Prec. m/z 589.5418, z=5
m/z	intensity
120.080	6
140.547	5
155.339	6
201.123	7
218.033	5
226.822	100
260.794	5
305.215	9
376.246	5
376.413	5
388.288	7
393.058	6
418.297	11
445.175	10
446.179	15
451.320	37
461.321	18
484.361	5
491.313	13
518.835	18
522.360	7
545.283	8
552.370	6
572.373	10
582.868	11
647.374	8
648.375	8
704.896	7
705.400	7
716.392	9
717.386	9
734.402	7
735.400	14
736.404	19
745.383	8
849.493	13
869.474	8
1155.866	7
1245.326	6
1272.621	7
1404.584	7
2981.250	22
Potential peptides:
1. (tmtpro)-IAK(tmtpro)DQEDTLDLISLNNTK(tmtpro) 0.99
PTMs: a TMTpro tag on the N-terminus, a TMTpro tag on K3 and a TMTpro tag on K18
Calculated monoisotopic mass: 2942.6746 Da
Error: -0.7 ppm
Explained intensity: 28%
Bonds covered: 9 of 17
Protein: Uncharacterized protein (Bd3702, Q6MH56)
Protein's organism: Bdellovibrio bacteriovorus
Residues the ladder does not order: A2-K3, T8-D10, L11-N16
Interpreted peaks:
451.320 → y1
552.370 → y2
418.297 → b1
461.321 → b3^2+
518.835 → b4^2+
582.868 → b5^2+
647.374 → b6^2+
704.896 → b7^2+
869.474 → b10^2+
305.215 → intact tag
705.400 → b7^2+ isotope

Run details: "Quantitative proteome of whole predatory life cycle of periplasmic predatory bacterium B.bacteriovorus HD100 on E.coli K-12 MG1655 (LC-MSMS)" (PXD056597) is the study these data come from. The sample analysed here came from Bdellovibrio bacteriovorus HD100. The sample: strain: HD100 and K-12 MG1655; material: cell pellet; genotype: wild type; medium: Ca/HEPES buffer. Enzyme: trypsin. Recorded on Orbitrap Fusion Lumos.